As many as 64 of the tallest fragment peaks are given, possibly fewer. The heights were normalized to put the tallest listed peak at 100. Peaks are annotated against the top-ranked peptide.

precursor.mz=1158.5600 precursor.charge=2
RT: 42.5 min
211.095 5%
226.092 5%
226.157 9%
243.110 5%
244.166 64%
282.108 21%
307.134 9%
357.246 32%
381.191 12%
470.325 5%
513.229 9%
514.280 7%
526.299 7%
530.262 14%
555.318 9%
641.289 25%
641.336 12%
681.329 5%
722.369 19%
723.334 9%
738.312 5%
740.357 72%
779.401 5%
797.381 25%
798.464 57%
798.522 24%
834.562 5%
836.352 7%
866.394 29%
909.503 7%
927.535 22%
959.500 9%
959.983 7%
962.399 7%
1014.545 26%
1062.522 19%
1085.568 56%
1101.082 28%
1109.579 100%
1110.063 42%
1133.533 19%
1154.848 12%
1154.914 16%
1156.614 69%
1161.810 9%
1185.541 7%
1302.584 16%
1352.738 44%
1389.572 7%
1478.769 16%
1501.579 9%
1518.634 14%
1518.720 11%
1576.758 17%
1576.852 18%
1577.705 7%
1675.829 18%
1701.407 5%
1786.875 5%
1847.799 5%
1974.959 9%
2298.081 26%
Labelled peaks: y2-H2O at 226.157 | int NQ at 243.110 | y2 at 244.166 | b3-H2O at 282.108 | y3 at 357.246 | y4 at 470.325 | b5 at 513.229 | b6 at 641.289 | b7-NH3 at 723.334 | b7 at 740.357 | b8 at 797.381 | y8 at 798.464 | b9-H3PO4 at 866.394 | y9-H2O at 909.503 | y10 at 1014.545 | b11-H3PO4 at 1062.522 | y11 at 1085.568 | prec-H3PO4^2 at 1109.579 | y12 at 1156.614 | b13 at 1302.584 | y14 at 1352.738 | y16-H3PO4 at 1478.769 | b15 at 1518.634 | y16 at 1576.758 | y17 at 1675.829 | y18-NH3 at 1786.875 | b21-H3PO4 at 1974.959
Top candidate: DPSVNQVGS[Phospho]PVAASEPSGSILPK
Est. probability: 0.99
Other possibilities: none
PTMs: phosphorylation on S9 | Intensity explained: 65% | Order not shown by the fragments: D1-N5, P10-V11, S14-E15, P16-S19, P22-K23

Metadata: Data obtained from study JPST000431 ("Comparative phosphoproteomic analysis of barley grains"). Recorded for this sample: organism: Hordeum vulgare; material: seed embryo; extract: phosphopeptide enrichment (HAMMOC). Digestion was done with trypsin. Recorded on TripleTOF 5600.